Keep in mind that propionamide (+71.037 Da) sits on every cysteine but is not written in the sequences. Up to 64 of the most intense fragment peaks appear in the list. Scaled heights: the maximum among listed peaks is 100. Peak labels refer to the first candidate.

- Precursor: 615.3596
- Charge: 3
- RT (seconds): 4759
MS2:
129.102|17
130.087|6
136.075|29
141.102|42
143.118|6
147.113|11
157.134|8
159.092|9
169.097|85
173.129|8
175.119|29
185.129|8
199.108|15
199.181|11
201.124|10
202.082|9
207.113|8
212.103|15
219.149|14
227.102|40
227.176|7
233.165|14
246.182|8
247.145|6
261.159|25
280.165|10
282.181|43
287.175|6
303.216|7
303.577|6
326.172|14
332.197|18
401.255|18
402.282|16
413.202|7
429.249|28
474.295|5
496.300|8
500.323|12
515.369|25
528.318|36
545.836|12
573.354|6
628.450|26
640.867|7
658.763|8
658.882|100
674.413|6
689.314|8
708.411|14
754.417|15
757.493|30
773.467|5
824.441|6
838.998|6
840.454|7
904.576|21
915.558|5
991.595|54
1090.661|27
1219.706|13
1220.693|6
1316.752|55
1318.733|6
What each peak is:
658.882,y11^2
169.097,b2
1316.752,y11
991.595,y8
282.181,b3
141.102,a2
227.102,internal-PE
528.318,b5
757.493,y6
175.119,y1
429.249,b4
1090.661,y9
628.450,y5
261.159,internal-LF
515.369,y4
401.255,a4
332.197,internal-ALF
402.282,y3
754.417,b7
199.108,internal-PE-CO
708.411,y12^2
233.165,internal-LF-CO
326.172,internal-VPE
219.149,internal-FV-CO
1219.706,y10
545.836,y9^2
500.323,a5
199.181,internal-LL-CO
185.129,internal-AL
689.314,internal-PEVSFE
157.134,internal-AL-CO
496.300,y8^2
413.202,internal-PEVS
227.176,internal-LL
303.216,y2
247.145,internal-FV
Putative peptide: PALFVPEVSFELLVKR (confidence 0.99)
Modified residues: none
Molecular formula: C89H142N20O22
Theoretical neutral mass: 1843.0608 Da
Explained intensity: 78%
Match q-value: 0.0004
Protein match: Dynamin-1-like protein (DNM1L, Q2KIA5)
Protein positions: 417-432
Protein's organism: Bos taurus
Observed mass: 1843.057 Da

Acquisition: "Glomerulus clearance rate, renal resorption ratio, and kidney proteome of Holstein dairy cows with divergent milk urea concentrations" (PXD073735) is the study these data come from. The specimen is from Bos taurus. The sample: strain: German Holstein; material: kidney cortex and medulla; medium: total mixed ration, 15% crude protein. Digested with trypsin. The instrument in this experiment was Q Exactive HF.